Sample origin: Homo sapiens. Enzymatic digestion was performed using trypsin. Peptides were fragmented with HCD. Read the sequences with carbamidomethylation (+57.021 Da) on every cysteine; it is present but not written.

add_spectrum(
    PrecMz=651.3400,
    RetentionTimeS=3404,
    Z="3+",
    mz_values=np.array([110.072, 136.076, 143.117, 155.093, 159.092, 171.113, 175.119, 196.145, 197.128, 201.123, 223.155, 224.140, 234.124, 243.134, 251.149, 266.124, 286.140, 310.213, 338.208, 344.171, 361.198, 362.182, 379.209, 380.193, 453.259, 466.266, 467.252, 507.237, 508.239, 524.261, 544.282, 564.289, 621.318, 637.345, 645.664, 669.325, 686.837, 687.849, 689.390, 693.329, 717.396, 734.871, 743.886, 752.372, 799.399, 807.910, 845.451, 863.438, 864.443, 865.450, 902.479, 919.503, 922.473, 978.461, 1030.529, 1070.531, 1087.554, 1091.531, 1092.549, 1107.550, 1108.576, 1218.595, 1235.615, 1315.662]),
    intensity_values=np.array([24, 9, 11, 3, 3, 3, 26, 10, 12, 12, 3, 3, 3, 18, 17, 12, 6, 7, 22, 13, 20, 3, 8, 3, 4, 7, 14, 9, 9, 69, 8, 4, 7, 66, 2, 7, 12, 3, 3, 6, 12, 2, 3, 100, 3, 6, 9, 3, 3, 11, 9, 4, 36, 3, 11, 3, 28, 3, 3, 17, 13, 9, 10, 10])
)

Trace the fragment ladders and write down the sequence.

Given a precursor m/z of 651.3400 and a charge of 3+, the neutral mass equals 1950.998 Da.

y series, C-terminal residue first, counted from water plus a proton (19.018):
y1 175.119: +156.101 = R
y2 361.198: +186.079 = W
y3 524.261: +163.063 = Y
y4 637.345: +113.084 = L/I
y5 752.372: +115.027 = D
y6 865.450: +113.078 = L/I
y7 922.473: +57.023 = G
y9 1107.550: +185.077 = a gap (could be A + N, or G + Q, in either order)
y10 1235.615: +128.065 = Q
Subtract the last y ion from the whole peptide (MH+): 716.39 = a gap that this step does not resolve

Beginning at a proton (1.007), read the b ions from the N-terminus:
b? 338.208: +337.201 = a gap that this step does not resolve
b? 467.252: +129.044 = E
b? 717.396: +250.144 = a gap (could be H + L/I, in either order)
b? 845.451: +128.055 = Q
b? 902.479: +57.028 = G
b? 1030.529: +128.050 = Q
b? 1087.554: +57.025 = G
b? 1315.662: +228.108 = a gap (could be D + L/I, or E + V, or M + P, in either order)

Putting the steps together: [337.201 Da]E[250.144 Da]QGQGLDLYWR. This is not a full sequence. Each L may be isoleucine.

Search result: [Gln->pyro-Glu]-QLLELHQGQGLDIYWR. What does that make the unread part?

337.201 = [Gln->pyro-Glu]-QLL (calculated 337.200)
250.144 = LH (calculated 250.143)
Whole peptide: calculated 1950.995 Da, measured 1950.998.

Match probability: 99%
Ions assigned: 110.072 imm H, 136.076 imm Y, 143.117 internal GL-CO, 159.092 imm W, 171.113 internal GL, 175.119 y1, 197.128 a2, 223.155 internal LH-CO, 243.134 internal LE, 251.149 internal LH, 266.124 internal HQ, 286.140 internal GLD, 310.213 a3, 338.208 b3, 344.171 y2-NH3, 361.198 y2, 362.182 internal ELH-H2O, 379.209 internal LHQ, 380.193 internal ELH, 467.252 b4, 507.237 y3-NH3, 524.261 y3, 544.282 b10^2, 637.345 y4, 645.664 prec-NH3^3, 686.837 y11^2, 717.396 b6, 734.871 y12-NH3^2, 752.372 y5, 799.399 y13-NH3^2, 807.910 y13^2, 845.451 b7, 864.443 y14^2, 865.450 y6, 902.479 b8, 922.473 y7, 1030.529 b9, 1070.531 b10-NH3, 1087.554 b10, 1107.550 y9, 1218.595 y10-NH3, 1235.615 y10, 1315.662 b12